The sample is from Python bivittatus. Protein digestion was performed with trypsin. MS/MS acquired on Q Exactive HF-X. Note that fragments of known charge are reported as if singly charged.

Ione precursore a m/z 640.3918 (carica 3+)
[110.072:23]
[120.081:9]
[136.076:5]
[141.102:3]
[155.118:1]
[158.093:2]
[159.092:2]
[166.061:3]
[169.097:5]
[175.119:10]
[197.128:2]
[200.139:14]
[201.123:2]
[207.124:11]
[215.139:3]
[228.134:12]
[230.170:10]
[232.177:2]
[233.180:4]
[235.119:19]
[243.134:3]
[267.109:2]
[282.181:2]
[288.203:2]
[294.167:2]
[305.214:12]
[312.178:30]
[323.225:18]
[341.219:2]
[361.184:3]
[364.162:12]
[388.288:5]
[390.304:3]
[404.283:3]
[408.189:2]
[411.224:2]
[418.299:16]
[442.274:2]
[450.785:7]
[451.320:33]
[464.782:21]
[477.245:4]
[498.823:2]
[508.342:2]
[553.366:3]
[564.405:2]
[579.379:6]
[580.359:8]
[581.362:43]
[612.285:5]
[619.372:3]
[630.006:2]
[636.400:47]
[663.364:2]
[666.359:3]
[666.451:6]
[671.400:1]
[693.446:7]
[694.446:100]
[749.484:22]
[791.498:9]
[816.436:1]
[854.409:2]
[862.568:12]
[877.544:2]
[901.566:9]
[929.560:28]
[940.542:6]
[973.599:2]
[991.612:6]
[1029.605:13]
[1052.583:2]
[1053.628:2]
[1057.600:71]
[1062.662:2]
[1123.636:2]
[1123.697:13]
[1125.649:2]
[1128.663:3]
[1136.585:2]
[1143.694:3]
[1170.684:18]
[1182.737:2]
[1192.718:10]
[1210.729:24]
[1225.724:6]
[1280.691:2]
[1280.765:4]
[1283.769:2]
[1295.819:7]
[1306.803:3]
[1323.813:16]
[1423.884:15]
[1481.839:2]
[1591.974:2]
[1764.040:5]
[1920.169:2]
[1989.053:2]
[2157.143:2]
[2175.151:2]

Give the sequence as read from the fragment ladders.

Precursor: m/z 640.3918; charge: 3+; neutral mass: 1918.154 Da.

The y series is read from the C-terminus and starts from water plus a proton (19.018):
y1 451.320: +432.302 = K(+304.21)
y2 579.379: +128.059 = Q
y3 636.400: +57.021 = G
y4 749.484: +113.084 = L/I
y5 862.568: +113.084 = L/I
y6 991.612: +129.044 = E
y7 1128.663: +137.051 = H
y8 1225.724: +97.061 = P
The gap from the last y ion to the whole peptide (MH+) is 693.44, which corresponds to a gap of unknown composition

b series (read from the N-terminus; start 1.007, a proton):
b1 418.299: +417.292 = L/I with the terminal +304.21
b2 581.362: +163.063 = Y
b3 694.446: +113.084 = L/I
b4 791.498: +97.052 = P
b6 1057.600: +266.102 = possibly E + H
b7 1170.684: +113.084 = L/I
b8 1283.769: +113.085 = L/I
Step from the final b ion to the whole peptide (MH+ - H2O): 617.38 = a gap of unknown composition

We match the spectrum to [TMTpro]-LYLPHELLGQK[TMTpro], calculated mass 1918.154 Da. The steps do not tell L from I, so the letters chosen there are not shown by the ladders.

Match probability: 99%
Ion assignments:
110.072  immonium H
136.076  immonium Y
207.124  internal PH-CO
215.139  internal EL-CO
235.119  internal PH
243.134  internal EL
267.109  internal HE
305.214  cleaved tag
364.162  internal PHE
390.304  a1
418.299  b1
451.320  y1
464.782  b5++
477.245  internal LPHE
553.366  a2
579.379  y2
581.362  b2
619.372  y3-NH3
636.400  y3
666.451  a3
694.446  b3
749.484  y4
791.498  b4
862.568  y5
973.599  y6-H2O
991.612  y6
1029.605  a6
1057.600  b6
1128.663  y7
1170.684  b7
1225.724  y8
1283.769  b8